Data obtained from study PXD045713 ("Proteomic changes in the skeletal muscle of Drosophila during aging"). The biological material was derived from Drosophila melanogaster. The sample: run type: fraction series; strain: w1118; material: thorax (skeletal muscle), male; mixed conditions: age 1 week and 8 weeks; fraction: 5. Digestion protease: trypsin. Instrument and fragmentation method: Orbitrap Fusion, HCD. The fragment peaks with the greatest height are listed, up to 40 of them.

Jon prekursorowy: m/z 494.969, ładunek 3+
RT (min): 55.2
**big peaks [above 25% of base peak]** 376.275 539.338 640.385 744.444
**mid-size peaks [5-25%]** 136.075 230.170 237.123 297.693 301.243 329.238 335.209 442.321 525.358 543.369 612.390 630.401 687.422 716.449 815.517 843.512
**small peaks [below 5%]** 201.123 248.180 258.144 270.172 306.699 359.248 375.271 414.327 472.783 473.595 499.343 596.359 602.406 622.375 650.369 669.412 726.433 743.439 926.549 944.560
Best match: (+229.16)-VITSGGVTYK(+229.16) (near certain)
Elemental formula: C62[13C]8H117N13[15N]2O19
Backbone bonds with an ion: 9 of 9
Taxon: Drosophila melanogaster
Measured neutral mass: 1481.885 Da
Order not fixed by the main ion series: none
Labelled peaks: 744.444 [b6] | 376.275 [y1] | 539.338 [y2] | 640.385 [y3] | 442.321 [b2] | 687.422 [b5] | 329.238 [b1] | 230.170 [tag ion] | 543.369 [b3] | 136.075 [Imm-Y] | 843.512 [b7] | 716.449 [a6] | 630.401 [b4] | 815.517 [a7] | 301.243 [a1] | 612.390 [b4-H2O] | 525.358 [b3-H2O] | 669.412 [b5-H2O] | 926.549 [b8-H2O] | 201.123 [internal-VT] | 270.172 [y2++] | 622.375 [y3-H2O] | 414.327 [a2] | 726.433 [b6-H2O] | 258.144 [internal-GVT] | 602.406 [a4] | 944.560 [b8] | 359.248 [y1-NH3]